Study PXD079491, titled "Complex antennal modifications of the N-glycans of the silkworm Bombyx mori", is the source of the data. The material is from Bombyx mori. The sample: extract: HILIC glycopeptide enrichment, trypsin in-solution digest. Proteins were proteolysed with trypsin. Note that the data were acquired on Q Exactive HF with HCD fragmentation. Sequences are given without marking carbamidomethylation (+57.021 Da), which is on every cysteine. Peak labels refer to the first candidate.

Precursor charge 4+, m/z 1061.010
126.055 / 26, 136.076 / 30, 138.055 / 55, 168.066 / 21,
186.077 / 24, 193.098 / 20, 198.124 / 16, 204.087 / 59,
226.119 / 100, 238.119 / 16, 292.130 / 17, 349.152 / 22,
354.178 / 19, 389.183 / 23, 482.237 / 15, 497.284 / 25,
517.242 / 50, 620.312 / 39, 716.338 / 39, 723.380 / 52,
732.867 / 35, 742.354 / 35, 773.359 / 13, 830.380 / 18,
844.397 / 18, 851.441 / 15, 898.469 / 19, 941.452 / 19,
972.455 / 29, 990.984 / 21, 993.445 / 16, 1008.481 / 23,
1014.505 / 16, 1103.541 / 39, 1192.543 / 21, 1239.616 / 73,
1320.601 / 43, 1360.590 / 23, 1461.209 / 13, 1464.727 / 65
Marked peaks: no ion series assigned
Possible sequences: no peptide assigned